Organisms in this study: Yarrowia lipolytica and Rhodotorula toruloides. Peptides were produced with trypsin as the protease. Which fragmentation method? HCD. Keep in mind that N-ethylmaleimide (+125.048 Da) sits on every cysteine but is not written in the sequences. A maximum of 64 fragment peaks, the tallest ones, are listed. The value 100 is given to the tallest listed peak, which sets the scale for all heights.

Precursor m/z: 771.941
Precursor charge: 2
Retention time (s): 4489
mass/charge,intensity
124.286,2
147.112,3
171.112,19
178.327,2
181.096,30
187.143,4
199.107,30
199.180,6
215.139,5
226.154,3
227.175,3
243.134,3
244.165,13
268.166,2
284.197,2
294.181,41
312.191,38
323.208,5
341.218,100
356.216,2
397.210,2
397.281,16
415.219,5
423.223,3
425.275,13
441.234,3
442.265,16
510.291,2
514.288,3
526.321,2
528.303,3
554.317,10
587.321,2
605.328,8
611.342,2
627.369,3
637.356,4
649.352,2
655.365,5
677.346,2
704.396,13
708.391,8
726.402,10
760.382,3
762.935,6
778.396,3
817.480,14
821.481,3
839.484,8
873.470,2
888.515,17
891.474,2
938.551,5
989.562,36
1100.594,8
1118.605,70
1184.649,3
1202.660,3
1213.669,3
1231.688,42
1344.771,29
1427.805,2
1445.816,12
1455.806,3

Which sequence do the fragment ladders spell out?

The precursor has m/z 771.941 and charge 2+, which gives a neutral mass of 1541.867 Da.

y ions in order from the C-terminus, measured from water plus a proton (19.018):
y1 147.112: +128.094 = K
y2 244.165: +97.053 = P
y3 341.218: +97.053 = P
y4 442.265: +101.047 = T
y5 605.328: +163.063 = Y
y6 704.396: +99.068 = V
y7 817.480: +113.084 = L/I
y8 888.515: +71.035 = A
y9 989.562: +101.047 = T
y10 1118.605: +129.043 = E
y11 1231.688: +113.083 = L/I
y12 1344.771: +113.083 = L/I
y13 1445.816: +101.045 = T
Last y ion to MH+: 97.06 = P

b ions: N-terminus first, starting mass one proton (1.007):
b2 199.107: +198.100 = a mass that would fit P + T
b3 312.191: +113.084 = L/I
b4 425.275: +113.084 = L/I
b5 554.317: +129.042 = E
b6 655.365: +101.048 = T
b7 726.402: +71.037 = A
b8 839.484: +113.082 = L/I
b9 938.551: +99.067 = V
b11 1202.660: +264.109 = a mass that would fit T + Y
Subtract the last b ion from the whole peptide (MH+, less water): 322.20 = a gap, left open

PTLIETAIVYTPPK, calculated mass 1541.870 Da, is the peptide that was matched. The ladders do not distinguish L from I.

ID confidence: 0.99
What each peak is:
147.112	y(1)+
171.112	a(2)+
181.096	b(2)-H2O+
187.143	TL-CO internal
199.107	b(2)+
199.180	LI-CO internal
215.139	TL internal
226.154	y(2)-H2O+
227.175	LI internal
243.134	IE internal
244.165	y(2)+
284.197	a(3)+
294.181	b(3)-H2O+
312.191	b(3)+
323.208	y(3)-H2O+
341.218	y(3)+
356.216	LIE internal
397.281	a(4)+
415.219	IETA internal
425.275	b(4)+
442.265	y(4)+
526.321	a(5)+
554.317	b(5)+
587.321	y(5)-H2O+
605.328	y(5)+
627.369	a(6)+
637.356	b(6)-H2O+
655.365	b(6)+
704.396	y(6)+
708.391	b(7)-H2O+
726.402	b(7)+
762.935	p-H2O++
817.480	y(7)+
821.481	b(8)-H2O+
839.484	b(8)+
888.515	y(8)+
938.551	b(9)+
989.562	y(9)+
1100.594	y(10)-H2O+
1118.605	y(10)+
1184.649	b(11)-H2O+
1202.660	b(11)+
1213.669	y(11)-H2O+
1231.688	y(11)+
1344.771	y(12)+
1427.805	y(13)-H2O+
1445.816	y(13)+